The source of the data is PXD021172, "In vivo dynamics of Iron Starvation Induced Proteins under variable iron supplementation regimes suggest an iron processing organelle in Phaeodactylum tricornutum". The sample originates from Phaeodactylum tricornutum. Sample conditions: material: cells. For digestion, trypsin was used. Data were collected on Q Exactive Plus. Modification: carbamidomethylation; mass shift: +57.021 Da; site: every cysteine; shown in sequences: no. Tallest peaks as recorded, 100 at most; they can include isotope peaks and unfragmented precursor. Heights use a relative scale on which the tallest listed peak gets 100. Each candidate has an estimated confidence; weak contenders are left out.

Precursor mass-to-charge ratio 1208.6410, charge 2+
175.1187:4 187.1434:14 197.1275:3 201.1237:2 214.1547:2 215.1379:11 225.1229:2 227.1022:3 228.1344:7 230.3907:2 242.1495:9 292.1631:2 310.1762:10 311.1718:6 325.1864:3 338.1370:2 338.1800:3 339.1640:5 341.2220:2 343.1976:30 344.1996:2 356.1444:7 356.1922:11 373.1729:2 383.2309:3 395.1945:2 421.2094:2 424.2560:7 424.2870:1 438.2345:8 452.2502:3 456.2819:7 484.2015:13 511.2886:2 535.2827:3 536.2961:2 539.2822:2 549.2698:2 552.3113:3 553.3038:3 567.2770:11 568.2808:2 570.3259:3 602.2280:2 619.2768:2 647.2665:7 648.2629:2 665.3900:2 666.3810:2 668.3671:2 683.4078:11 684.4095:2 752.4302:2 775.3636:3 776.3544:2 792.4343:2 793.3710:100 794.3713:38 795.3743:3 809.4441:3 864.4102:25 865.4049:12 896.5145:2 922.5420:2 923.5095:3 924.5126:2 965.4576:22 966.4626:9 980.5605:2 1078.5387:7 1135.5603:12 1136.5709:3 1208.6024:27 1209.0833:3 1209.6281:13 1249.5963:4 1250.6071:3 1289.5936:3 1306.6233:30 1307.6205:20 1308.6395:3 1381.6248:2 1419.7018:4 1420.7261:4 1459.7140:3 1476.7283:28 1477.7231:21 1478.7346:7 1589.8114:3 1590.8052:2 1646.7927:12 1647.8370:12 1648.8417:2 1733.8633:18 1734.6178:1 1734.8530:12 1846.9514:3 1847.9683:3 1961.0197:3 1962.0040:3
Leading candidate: TIQLNLSGLGIGNGLTAPEEQYK
Confidence: 99%
Also possible: none
Molecular formula: C106H174N28O36
Calculated monoisotopic mass: 2415.2646 Da
Precursor error: +1.2 ppm
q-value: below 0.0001
Organism: Phaeodactylum tricornutum
Precursor neutral mass: 2415.267 Da
Peak identities:
* 310.1762 = y2
* 438.2345 = y3
* 567.2770 = y4
* 793.3710 = y6
* 864.4102 = y7
* 965.4576 = y8
* 1078.5387 = y9
* 1135.5603 = y10
* 1249.5963 = y11
* 1306.6233 = y12
* 1419.7018 = y13
* 1476.7283 = y14
* 1589.8114 = y15
* 1733.8633 = y17
* 1846.9514 = y18
* 215.1379 = b2
* 343.1976 = b3
* 456.2819 = b4
* 570.3259 = b5
* 683.4078 = b6
* 292.1631 = y2-H2O
* 421.2094 = y3-NH3
* 549.2698 = y4-H2O
* 775.3636 = y6-H2O
* 776.3544 = y6-NH3
* 1289.5936 = y12-NH3
* 1459.7140 = y14-NH3
* 197.1275 = b2-H2O
* 325.1864 = b3-H2O
* 552.3113 = b5-H2O
* 553.3038 = b5-NH3
* 665.3900 = b6-H2O
* 666.3810 = b6-NH3
* 752.4302 = b7-H2O
* 809.4441 = b8-H2O
* 922.5420 = b9-H2O
* 923.5095 = b9-NH3
* 187.1434 = a2
* 201.1237 = LS internal
* 214.1547 = IQ-CO internal
* 227.1022 = PE internal
* 228.1344 = LN internal
* 242.1495 = IQ internal
* 338.1370 = PEE-H2O internal
* 356.1444 = PEE internal
* 356.1922 = QLN internal
* 383.2309 = LTAP internal
* 484.2015 = PEEQ internal
* 647.2665 = PEEQY internal
* 344.1996 = b3 iso1
* 568.2808 = y4 iso1
* 684.4095 = b6 iso1
* 794.3713 = y6 iso1
* 795.3743 = y6 iso2
* 924.5126 = b9-NH3 iso1
* 966.4626 = y8 iso1
* 1136.5709 = y10 iso1
* 1250.6071 = y11 iso1
* 1307.6205 = y12 iso1
* 1477.7231 = y14 iso1
* 1478.7346 = y14 iso2
* 1590.8052 = y15 iso1
* 1734.8530 = y17 iso1
* 1847.9683 = y18 iso1